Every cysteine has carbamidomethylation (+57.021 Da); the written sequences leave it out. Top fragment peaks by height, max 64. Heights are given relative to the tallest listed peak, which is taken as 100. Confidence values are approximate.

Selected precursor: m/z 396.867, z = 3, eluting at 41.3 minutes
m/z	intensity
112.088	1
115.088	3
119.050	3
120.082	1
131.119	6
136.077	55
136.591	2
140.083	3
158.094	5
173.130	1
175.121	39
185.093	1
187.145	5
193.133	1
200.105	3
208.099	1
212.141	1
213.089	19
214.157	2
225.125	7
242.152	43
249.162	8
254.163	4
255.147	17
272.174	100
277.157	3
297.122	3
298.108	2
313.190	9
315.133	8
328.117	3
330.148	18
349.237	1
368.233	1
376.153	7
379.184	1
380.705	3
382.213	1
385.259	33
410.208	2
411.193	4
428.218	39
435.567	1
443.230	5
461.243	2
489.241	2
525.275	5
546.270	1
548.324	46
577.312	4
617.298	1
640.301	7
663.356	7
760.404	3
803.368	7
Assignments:
175.12: y1 +R
272.17: y2 +P
136.59: y2++
385.26: y3 +L
193.13: y3++
548.32: y4 +Y
663.36: y5 +D
760.40: y6 +P
380.71: y6++
242.15: b2 +IQ
313.19: b3 +A
428.22: b4 +D
525.28: b5 +P
640.30: b6 +D
803.37: b7 +Y
158.09: y1-NH3
254.16: y2-H2O
255.15: y2-NH3
368.23: y3-NH3
225.13: b2-NH3
410.21: b4-H2O
411.19: b4-NH3
214.16: a2
185.09: internal DP-CO
200.11: internal QA
213.09: internal DP
249.16: internal YL-CO
277.16: internal YL
315.13: internal QAD
328.12: internal DPD
376.15: internal PDY
489.24: internal PDYL
112.09: R-NH3 immonium
136.08: Y immonium
Suggested sequence: IQADPDYLPR with an M+1 precursor
P(correct): 0.90
Modifications: none; Molecular formula: C53H82N14O17; Monoisotopic mass: 1186.5982 Da; Matched intensity: 88%; Species: Homo sapiens; Neutral mass: 1187.579 Da (M+1 peak)

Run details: The sample was obtained from Homo sapiens. Protein cleavage by trypsin. Fragmented using HCD.